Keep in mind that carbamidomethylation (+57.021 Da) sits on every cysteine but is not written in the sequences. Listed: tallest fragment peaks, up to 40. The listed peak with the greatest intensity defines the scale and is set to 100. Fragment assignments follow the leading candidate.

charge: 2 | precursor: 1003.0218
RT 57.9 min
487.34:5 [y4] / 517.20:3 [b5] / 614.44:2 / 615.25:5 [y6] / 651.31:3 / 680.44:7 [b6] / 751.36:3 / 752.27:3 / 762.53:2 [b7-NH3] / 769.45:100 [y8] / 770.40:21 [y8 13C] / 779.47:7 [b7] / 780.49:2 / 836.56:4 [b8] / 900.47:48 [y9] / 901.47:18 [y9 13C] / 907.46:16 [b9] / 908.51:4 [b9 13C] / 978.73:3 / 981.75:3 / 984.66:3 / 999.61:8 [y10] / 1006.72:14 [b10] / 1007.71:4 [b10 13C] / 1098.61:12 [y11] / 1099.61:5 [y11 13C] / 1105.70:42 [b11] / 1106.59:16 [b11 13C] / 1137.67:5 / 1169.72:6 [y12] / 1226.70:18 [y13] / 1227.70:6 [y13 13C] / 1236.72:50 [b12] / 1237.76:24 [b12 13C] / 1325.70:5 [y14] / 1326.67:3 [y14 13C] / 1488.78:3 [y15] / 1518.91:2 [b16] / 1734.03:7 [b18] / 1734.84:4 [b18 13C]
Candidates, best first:
1) VFQAAYVGAVVMPGGASQPR (confidence 0.99)
Calculated monoisotopic mass: 2004.0251 Da; Precursor mass error: +2.0 ppm; Matched intensity: 95%; Bonds covered: 11 of 19; Protein: Aspartate--tRNA(Asp/Asn) ligase (aspS, U1FEL5); Protein positions: 308-327; Taxon: Cutibacterium granulosum

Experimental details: organism=Cutibacterium granulosum DSM 20700. Digestion protease: trypsin. Fragmentation by CID; spectra measured on Orbitrap Fusion Lumos. Low-resolution MS/MS; allow 0.5 m/z on fragment masses.